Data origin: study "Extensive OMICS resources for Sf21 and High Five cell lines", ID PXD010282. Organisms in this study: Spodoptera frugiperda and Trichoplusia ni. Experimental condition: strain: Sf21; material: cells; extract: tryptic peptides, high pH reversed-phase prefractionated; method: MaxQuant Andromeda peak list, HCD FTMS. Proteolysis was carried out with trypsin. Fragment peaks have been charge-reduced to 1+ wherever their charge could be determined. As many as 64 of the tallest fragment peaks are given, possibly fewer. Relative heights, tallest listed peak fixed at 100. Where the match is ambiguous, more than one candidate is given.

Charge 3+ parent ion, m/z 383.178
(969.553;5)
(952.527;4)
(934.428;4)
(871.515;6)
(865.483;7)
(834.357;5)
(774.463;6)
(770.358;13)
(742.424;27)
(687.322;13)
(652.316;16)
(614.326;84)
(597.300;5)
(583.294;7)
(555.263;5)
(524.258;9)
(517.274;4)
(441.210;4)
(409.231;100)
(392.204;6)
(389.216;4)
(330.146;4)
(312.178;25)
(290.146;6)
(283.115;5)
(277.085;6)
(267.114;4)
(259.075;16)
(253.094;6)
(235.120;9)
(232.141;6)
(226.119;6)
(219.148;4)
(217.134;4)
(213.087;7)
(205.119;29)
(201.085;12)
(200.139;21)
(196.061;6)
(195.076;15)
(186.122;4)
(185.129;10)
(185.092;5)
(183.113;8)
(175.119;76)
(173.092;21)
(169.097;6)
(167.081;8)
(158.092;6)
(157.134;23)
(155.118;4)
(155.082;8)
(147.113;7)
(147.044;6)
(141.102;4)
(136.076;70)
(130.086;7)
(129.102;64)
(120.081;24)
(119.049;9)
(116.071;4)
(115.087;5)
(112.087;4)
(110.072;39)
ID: LAEM[Oxidation]YDPHR, 99%
Mods: oxidation on M4 | Chemical formula: C49H74N14O16S | Calculated monoisotopic mass: 1146.5128 Da | Share of listed intensity explained: 53% | Cleavages seen: 7 of 8 | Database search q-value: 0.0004 | Observed mass: 1146.512 Da | Residues the ladder does not order: L1-A2
Interpreted peaks:
110.072  imm H
112.087  imm R-NH3
136.076  imm Y
157.134  a2
158.092  y1-NH3
173.092  AE-CO internal
175.119  y1
185.092  DP-CO internal
185.129  b2
201.085  AE internal
205.119  y3²⁺
213.087  DP internal
235.120  PH internal
259.075  EM[Oxidation]-H2O internal
277.085  EM[Oxidation] internal
312.178  y2
392.204  y3-NH3
409.231  y3
524.258  y4
687.322  y5
770.358  y6-CH4SO
834.357  y6